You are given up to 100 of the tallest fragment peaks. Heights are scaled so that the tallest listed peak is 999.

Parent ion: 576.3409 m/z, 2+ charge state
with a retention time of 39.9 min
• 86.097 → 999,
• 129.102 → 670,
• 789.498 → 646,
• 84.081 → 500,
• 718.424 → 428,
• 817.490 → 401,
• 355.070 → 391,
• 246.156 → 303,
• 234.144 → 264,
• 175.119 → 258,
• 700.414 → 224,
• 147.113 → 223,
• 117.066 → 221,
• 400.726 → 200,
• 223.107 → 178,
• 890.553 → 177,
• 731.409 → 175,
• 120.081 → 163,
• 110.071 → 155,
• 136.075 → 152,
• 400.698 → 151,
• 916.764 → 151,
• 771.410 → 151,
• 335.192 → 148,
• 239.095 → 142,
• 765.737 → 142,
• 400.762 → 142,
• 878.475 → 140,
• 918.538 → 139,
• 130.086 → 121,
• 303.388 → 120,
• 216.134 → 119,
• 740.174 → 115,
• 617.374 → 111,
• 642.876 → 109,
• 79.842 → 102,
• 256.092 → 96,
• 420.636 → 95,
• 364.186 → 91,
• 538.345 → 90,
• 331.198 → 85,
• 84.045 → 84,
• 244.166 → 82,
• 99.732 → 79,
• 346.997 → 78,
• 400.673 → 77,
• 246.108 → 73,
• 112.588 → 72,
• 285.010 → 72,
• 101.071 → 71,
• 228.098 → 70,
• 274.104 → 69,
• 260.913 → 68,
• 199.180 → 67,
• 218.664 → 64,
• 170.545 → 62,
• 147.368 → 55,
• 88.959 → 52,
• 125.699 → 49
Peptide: RLIFSTVTSK
Estimated confidence: 0.99
Error: -3.3 ppm
Bond coverage: 5 of 9
Neutral mass: 1150.667 Da
Fragment annotation: 84.08 [Imm-K-NH3]; 86.10 [Imm-L/I]; 120.08 [Imm-F]; 129.10 [y1-H2O]; 130.09 [y1-NH3]; 147.11 [y1]; 216.13 [y2-H2O]; 234.14 [y2]; 335.19 [y3]; 617.37 [b5]; 700.41 [b6-H2O]; 718.42 [b6]; 789.50 [a7]; 817.49 [b7]; 918.54 [b8]

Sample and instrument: Sampled organism(s): Schistosoma mansoni. Sample details: material: esophageal fragment of adult worm; time: adult, 45 days after mouse infection. Proteolytic enzyme: trypsin. Instrument: Q Exactive HF.